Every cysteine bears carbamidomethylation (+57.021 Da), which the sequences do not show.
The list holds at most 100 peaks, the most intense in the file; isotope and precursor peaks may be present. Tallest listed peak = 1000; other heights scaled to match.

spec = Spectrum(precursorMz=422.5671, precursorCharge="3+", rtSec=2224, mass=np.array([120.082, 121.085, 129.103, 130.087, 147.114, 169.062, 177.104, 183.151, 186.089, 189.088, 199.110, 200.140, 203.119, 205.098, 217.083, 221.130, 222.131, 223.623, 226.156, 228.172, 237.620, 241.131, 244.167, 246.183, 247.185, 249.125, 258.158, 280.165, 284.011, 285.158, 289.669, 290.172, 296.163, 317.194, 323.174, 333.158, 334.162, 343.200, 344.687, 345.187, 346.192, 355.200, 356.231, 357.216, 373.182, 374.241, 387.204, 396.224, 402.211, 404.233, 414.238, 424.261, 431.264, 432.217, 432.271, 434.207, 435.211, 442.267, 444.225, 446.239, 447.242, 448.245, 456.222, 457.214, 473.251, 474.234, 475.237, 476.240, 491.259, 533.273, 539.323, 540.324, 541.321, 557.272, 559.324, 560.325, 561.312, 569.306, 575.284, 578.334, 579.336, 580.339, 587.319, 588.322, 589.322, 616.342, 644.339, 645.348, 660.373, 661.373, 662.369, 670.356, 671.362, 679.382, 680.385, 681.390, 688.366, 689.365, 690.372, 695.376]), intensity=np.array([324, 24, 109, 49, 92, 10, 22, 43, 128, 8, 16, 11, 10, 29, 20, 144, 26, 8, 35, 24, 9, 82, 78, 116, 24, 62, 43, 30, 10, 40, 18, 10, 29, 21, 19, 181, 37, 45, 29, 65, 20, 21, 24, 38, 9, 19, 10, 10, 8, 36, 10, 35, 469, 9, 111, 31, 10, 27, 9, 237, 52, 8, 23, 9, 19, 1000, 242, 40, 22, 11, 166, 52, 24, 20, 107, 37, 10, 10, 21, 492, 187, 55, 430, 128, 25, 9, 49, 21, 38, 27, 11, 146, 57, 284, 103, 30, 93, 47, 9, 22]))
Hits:
1. TRSEITFGQVK, very strong
Modified residues: none; Calculated mass: 1264.6776 Da; Mass error: +1.5 ppm; Bond coverage: 9 of 10; Protein match: Mitogen-activated protein kinase kinase kinase kinase 3 (MAP4K3, Q8IVH8); Position in protein: 327-337; Species: Homo sapiens; Measured neutral mass: 1264.679 Da; Residues whose order the peaks leave open: T1-R2
Explained peaks:
- Imm-F, 120.082
- Imm-F 13C, 121.085
- y1-H2O, 129.103
- y1-NH3, 130.087
- y1, 147.114
- FG-CO internal, 177.104
- GQ internal, 186.089
- SE-CO internal, 189.088
- FG internal, 205.098
- SE internal, 217.083
- TF-CO internal, 221.130
- TF-CO internal 13C, 222.131
- y2-H2O, 228.172
- b4(2+), 237.620
- b2-NH3, 241.131
- y2, 246.183
- y2 13C, 247.185
- TF internal, 249.125
- b2, 258.158
- b5-H2O(2+), 285.158
- y5(2+), 289.669
- y5(2+) 13C, 290.172
- a3, 317.194
- FGQ internal, 333.158
- FGQ internal 13C, 334.162
- b6(2+), 344.687
- b3, 345.187
- b3 13C, 346.192
- y3-H2O, 356.231
- y3-NH3, 357.216
- y3, 374.241
- y4-NH3, 414.238
- y4, 431.264
- y4 13C, 432.271
- TFGQ internal, 434.207
- TFGQ internal 13C, 435.211
- a4, 446.239
- a4 13C, 447.242
- a4 13C2, 448.245
- b4-H2O, 456.222
- b4, 474.234
- b4 13C, 475.237
- b4 13C2, 476.240
- a5, 559.324
- a5 13C, 560.325
- y5-NH3, 561.312
- b5-H2O, 569.306
- y5, 578.334
- y5 13C, 579.336
- y5 13C2, 580.339
- b5, 587.319
- b5 13C, 588.322
- b5 13C2, 589.322
- a6, 660.373
- a6 13C, 661.373
- b6-H2O, 670.356
- b6-H2O 13C, 671.362
- y6, 679.382
- y6 13C, 680.385
- y6 13C2, 681.390
- b6, 688.366
- b6 13C, 689.365
- b6 13C2, 690.372

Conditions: The material is from Homo sapiens. Digestion enzyme: trypsin. Peptides were fragmented with HCD.